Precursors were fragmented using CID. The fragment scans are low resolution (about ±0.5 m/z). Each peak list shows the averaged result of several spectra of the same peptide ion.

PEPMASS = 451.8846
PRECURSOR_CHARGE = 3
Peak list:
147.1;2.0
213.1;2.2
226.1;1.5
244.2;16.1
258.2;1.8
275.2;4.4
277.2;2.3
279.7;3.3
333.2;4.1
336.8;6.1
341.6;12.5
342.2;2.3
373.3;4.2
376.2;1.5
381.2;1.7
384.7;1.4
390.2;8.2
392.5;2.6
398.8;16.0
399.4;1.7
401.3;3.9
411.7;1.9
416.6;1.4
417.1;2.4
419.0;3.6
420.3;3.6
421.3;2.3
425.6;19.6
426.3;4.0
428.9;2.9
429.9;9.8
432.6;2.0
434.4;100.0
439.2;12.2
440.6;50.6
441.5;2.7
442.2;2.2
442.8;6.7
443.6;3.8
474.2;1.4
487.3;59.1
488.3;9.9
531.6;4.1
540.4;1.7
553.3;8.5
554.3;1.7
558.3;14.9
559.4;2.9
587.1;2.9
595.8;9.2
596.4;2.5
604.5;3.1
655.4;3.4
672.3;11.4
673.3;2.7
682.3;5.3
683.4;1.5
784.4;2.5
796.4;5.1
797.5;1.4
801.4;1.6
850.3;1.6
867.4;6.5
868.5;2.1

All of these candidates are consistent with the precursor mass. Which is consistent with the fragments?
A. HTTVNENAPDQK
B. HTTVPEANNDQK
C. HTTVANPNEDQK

The answer is A, HTTVNENAPDQK. Ion matches (b and y): 22 for A, 10 for B and 7 for C.

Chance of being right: 99%
Peaks accounted for: 147.1 = y1 | 244.2 = y4^2 | 275.2 = y2 | 277.2 = b5^2 | 279.7 = y5^2 | 336.8 = y6^2 | 341.6 = b6^2 | 390.2 = y3 | 398.8 = b7^2 | 401.3 = y7^2 | 425.6 = b8-H2O^2 or b8-NH3^2 | 434.4 = b8^2 | 439.2 = b4 | 487.3 = y4 | 488.3 = y4 M+1 | 553.3 = b5 | 554.3 = b5 M+1 | 558.3 = y5 | 559.4 = y5 M+1 | 604.5 = b11^2 | 672.3 = y6 | 673.3 = y6 M+1 | 682.3 = b6 | 683.4 = b6 M+1 | 784.4 = y7-NH3 | 796.4 = b7 | 797.5 = b7 M+1 | 801.4 = y7 | 867.4 = b8 | 868.5 = b8 M+1